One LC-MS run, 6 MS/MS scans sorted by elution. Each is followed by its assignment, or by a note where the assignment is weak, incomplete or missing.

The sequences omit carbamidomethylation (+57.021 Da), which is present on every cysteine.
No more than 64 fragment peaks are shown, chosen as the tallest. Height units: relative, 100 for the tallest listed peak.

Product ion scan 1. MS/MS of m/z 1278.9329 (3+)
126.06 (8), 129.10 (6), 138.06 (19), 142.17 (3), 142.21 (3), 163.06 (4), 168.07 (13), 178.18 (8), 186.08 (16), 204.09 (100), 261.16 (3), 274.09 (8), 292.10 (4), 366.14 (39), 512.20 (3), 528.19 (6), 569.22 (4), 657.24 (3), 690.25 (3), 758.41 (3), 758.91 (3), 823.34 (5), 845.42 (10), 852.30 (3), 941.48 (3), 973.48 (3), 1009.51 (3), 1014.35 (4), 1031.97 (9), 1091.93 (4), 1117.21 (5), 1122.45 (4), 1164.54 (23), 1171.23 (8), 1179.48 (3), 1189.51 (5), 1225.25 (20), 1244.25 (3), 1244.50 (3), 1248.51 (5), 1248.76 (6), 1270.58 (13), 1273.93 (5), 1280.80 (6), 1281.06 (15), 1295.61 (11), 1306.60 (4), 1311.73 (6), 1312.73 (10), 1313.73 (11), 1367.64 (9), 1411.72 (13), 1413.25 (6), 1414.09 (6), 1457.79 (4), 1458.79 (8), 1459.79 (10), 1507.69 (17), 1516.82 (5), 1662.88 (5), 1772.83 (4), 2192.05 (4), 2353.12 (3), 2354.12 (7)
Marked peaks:
y1-H2O	129.10
y3	261.16
y21++	1031.97
y24++	1164.54
y26++	1270.58
b14	1295.61
b16	1507.69
b19	1772.83
Potential peptides:
1. ALEAAASHTPMGSAPDPPAPDSAYCSSSSSSSSLSVLGGK: 60%
2. another sequence or form: 40%

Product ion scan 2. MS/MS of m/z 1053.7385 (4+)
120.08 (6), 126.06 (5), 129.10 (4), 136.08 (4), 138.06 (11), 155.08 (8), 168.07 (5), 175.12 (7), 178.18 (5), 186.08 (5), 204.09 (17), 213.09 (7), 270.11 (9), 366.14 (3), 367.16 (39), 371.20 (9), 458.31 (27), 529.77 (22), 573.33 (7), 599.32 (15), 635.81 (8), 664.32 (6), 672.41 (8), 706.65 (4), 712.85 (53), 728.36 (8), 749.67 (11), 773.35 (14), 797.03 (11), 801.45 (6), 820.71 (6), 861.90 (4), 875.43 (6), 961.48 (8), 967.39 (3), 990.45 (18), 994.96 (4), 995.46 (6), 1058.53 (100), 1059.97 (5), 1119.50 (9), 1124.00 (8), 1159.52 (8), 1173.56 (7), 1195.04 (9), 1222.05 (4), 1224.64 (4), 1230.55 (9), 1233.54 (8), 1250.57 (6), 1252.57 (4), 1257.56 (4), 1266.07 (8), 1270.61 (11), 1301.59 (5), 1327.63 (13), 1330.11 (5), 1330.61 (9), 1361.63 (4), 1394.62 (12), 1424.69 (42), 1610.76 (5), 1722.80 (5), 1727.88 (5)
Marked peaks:
b2-NH3++	120.08
int(PG)	155.08
y1	175.12
int(PD)	213.09
int(GPD)	270.11
int(PGPD)	367.16
b3	371.20
y4	458.31
y9++	529.77
y5	573.33
b5	599.32
y11++	635.81
y12++	664.32
y6	672.41
b17+++	706.65
y13++	712.85
b6	728.36
b18+++	749.67
b19+++	773.35
b20+++	797.03
y7	801.45
b21+++	820.71
b14++	861.90
b7	875.43
y8	961.48
b8	990.45
b16++	994.96
b16++ 13C	995.46
y9	1058.53
b9	1119.50
b18++	1124.00
b19++	1159.52
y10	1173.56
b20++	1195.04
b21-NH3++	1222.05
b21++	1230.55
b10	1233.54
b22-NH3++	1257.56
b22++	1266.07
y11	1270.61
b23++	1301.59
y12	1327.63
b24++	1330.11
b24++ 13C	1330.61
b11	1361.63
b25++	1394.62
y13	1424.69
y15	1610.76
b14	1722.80
Potential peptides:
1. RVDIDEFDENKFVDEHEEAAAAAGEPGPDPCEVDGLLR: 99%

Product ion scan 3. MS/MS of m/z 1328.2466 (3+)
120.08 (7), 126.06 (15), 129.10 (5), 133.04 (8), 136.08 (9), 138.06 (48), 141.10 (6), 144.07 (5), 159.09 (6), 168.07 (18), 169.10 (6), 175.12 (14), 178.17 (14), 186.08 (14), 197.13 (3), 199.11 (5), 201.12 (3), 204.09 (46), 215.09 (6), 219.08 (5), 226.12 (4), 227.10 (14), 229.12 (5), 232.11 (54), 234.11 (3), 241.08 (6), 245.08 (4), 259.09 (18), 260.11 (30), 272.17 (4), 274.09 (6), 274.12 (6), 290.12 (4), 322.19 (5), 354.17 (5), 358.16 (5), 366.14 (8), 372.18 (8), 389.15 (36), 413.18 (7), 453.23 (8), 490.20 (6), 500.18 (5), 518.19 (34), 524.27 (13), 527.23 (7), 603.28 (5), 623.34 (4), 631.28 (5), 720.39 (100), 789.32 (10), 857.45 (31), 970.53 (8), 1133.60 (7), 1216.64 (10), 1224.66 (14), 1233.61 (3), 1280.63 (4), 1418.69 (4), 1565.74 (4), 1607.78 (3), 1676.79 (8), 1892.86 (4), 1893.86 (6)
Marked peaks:
imm(F)	120.08
a1	133.04
imm(Y)	136.08
imm(W)	159.09
y1	175.12
int(PV)	197.13
int(PE-CO)	199.11
int(VE-CO)	201.12
int(PE)	227.10
int(VE)	229.12
a2	232.11
int(EE-H2O)	241.08
int(EE)	259.09
b2	260.11
y2	322.19
int(EEL-H2O)	354.17
int(VEE)	358.16
int(EEL)	372.18
b3	389.15
int(PEW)	413.18
y3	453.23
a4	490.20
b4-H2O	500.18
b4	518.19
y4	524.27
int(PEWN)	527.23
a5	603.28
y5	623.34
b5	631.28
y6	720.39
int(PEWNFD)	789.32
y7	857.45
y8	970.53
y9	1133.60
y10-CH4SO	1216.64
y10	1280.63
y12-CH4SO	1418.69
y15-CH4SO	1676.79
y17-CH4SO	1892.86
y17-CH4SO 13C	1893.86
Potential peptides:
1. CVEELPEWNFDGSSTFQSEGSNSDM[Oxidation]YLHPVAMFR: 90%

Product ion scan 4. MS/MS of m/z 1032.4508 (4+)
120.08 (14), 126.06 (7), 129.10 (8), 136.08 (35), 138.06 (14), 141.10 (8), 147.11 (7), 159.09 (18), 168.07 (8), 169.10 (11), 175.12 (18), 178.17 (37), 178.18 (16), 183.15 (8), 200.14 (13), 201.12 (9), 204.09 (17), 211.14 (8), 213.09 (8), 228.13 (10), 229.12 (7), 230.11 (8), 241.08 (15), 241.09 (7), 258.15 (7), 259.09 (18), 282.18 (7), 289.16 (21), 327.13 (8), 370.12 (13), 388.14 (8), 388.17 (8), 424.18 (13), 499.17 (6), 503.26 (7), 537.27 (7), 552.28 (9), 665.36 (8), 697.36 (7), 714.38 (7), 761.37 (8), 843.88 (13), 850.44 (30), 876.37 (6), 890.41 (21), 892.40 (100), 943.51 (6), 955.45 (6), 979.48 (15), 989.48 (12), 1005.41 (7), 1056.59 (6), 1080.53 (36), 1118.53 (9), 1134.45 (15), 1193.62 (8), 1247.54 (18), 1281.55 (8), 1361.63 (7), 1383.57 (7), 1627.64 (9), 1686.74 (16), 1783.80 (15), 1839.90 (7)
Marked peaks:
y1-H2O	129.10
imm(Y)	136.08
y1	147.11
y2-H2O	258.15
b4	388.17
y6	761.37
y7	890.41
y8	989.48
y9	1118.53
Potential peptides:
1. GMQAMDGEVLLPALYEEEEEEEEEEEEVEEEQVEK: 60%
2. another sequence or form: 40%

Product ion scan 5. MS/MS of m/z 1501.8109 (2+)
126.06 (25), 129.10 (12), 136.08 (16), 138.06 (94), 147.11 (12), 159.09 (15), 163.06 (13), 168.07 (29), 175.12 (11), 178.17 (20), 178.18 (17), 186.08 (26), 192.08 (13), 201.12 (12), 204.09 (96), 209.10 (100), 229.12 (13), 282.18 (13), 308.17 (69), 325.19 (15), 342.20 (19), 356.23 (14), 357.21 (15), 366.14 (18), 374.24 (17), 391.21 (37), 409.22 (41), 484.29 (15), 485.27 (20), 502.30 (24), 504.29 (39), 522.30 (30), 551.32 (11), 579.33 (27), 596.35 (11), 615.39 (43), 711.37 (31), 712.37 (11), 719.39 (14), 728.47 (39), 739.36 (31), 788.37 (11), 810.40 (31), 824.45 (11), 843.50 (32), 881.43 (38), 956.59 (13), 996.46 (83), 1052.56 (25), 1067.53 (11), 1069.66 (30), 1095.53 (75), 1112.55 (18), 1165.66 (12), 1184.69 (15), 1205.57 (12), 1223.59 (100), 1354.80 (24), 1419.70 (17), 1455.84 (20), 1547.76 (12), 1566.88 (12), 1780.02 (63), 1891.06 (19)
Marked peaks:
y1-H2O	129.10
y1	147.11
int(VT)	201.12
b2	209.10
int(LD)	229.12
b3	308.17
int(VQP)	325.19
int(LDL)	342.20
y3-H2O	356.23
y3-NH3	357.21
y3	374.24
b4-H2O	391.21
b4	409.22
y4-H2O	484.29
y4-NH3	485.27
y4	502.30
b5-H2O	504.29
b5	522.30
b6	579.33
y5	615.39
y6	728.47
b7	739.36
b8	810.40
y7	843.50
b9	881.43
y8	956.59
b10	996.46
a11	1067.53
y9	1069.66
b11	1095.53
y10	1184.69
b12-H2O	1205.57
b12	1223.59
y12	1354.80
b14	1419.70
y13	1455.84
b15	1547.76
y14-NH3	1566.88
y16	1780.02
y17-NH3	1891.06
Potential peptides:
1. AHVTLGCAADVQPVQTGLDLLDILQQVK: 99%

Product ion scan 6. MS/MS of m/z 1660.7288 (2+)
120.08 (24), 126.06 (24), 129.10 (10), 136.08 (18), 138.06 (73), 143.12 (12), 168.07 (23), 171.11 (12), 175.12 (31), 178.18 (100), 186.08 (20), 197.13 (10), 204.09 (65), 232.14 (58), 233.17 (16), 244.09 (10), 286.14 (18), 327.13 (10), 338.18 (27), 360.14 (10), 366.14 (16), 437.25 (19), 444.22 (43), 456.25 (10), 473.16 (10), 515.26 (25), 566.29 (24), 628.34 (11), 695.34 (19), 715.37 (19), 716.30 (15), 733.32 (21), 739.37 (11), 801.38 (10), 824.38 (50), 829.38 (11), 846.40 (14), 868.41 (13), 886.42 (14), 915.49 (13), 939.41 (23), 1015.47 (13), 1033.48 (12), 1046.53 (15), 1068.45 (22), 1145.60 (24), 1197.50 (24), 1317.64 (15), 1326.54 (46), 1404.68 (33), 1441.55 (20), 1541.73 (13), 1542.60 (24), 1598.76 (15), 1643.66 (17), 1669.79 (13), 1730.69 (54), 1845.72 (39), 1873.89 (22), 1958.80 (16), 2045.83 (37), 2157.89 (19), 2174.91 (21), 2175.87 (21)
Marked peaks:
imm(F)	120.08
imm(Y)	136.08
a2	143.12
b2	171.11
y1	175.12
int(GDA)	244.09
int(LGD)	286.14
y2	338.18
int(TEE)	360.14
y3	437.25
b5	456.25
y4	566.29
b7	628.34
y5	695.34
b8-H2O	739.37
y6	824.38
b9-H2O	868.41
b9	886.42
y7	939.41
b10-H2O	1015.47
b10	1033.48
y8	1068.45
y9	1197.50
y10	1326.54
y12	1542.60
y13	1643.66
y14	1730.69
y15	1845.72
y16	1958.80
y17	2045.83
Potential peptides:
1. GLLGDATEEFIESLDSTTDEEEDEEEVYR: 99%

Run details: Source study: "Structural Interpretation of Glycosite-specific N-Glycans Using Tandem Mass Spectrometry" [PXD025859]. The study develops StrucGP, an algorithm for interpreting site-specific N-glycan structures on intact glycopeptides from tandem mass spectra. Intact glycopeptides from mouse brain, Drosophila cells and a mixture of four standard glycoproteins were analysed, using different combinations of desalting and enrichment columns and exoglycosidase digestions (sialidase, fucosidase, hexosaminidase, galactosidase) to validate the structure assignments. Sample details: organism: Mus musculus; material: brain; treatment: untreated; extract: MAX glycopeptide enrichment. Peptides were produced with trypsin as the protease. How were the spectra acquired? On Orbitrap Fusion Lumos, using HCD.